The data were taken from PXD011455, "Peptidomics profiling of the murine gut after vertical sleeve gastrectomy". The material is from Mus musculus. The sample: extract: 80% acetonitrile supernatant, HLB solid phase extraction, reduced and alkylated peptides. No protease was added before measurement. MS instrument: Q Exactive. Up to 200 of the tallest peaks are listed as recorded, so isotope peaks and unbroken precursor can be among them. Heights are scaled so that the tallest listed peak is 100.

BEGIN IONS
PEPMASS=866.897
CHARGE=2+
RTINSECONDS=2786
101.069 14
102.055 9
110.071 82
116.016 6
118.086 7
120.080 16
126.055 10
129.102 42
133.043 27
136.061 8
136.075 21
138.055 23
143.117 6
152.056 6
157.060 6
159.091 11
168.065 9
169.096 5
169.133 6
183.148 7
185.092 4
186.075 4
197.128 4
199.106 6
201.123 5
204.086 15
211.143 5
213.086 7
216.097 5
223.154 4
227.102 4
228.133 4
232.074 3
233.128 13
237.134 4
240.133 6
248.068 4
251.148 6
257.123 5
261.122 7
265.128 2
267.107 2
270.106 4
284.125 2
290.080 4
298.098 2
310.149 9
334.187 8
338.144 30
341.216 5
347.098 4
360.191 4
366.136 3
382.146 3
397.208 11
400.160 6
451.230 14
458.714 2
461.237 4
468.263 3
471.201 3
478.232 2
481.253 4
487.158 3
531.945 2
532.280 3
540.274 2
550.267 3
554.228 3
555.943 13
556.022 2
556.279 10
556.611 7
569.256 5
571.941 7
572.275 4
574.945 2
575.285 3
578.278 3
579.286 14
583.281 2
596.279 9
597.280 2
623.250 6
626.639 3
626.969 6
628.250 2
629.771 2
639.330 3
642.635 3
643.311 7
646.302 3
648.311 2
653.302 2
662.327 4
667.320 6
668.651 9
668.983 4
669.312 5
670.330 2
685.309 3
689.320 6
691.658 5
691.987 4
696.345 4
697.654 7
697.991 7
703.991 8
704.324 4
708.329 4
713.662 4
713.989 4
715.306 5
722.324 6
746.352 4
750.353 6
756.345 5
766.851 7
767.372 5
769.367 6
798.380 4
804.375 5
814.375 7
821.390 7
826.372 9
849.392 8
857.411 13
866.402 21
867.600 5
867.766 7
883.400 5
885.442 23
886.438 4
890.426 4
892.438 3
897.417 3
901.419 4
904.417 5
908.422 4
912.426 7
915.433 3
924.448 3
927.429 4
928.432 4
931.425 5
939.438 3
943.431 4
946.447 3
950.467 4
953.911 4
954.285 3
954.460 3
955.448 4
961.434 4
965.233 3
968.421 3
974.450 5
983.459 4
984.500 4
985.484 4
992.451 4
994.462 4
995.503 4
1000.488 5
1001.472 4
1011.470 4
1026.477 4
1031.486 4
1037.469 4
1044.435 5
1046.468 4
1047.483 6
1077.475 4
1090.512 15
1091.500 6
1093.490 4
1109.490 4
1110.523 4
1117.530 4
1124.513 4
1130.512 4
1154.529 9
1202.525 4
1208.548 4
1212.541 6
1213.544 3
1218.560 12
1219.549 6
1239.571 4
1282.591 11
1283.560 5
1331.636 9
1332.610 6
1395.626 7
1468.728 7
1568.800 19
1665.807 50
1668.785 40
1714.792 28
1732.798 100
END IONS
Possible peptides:
#1 (ac)-SAHLQWM(ox)VVRNC(cam)SS [near certain, 99%]
Theoretical neutral mass: 1731.7821 Da
Explained intensity: 20%
Backbone bonds with an ion: 9 of 13
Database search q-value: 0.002
Order taken from the database: S1-A2, R10-S13
Peak identities:
imm(Q) 101.069
a1 102.055
imm(H) 110.071
imm(C(cam)) 133.043
imm(W) 159.091
a3 310.149
b3 338.144
b4 451.230
b5 579.286
y5 623.250
y11-H2O 2+ 689.320
y6-H2O 704.324
y6 722.324
y12 2+ 766.851
y7-NH3 804.375
b13 2+ 814.375
y7 821.390
y8 968.421
b8 1011.470
y9-CH4SO 1090.512
b9 1110.523
y10-CH4SO 1218.560
y11 1395.626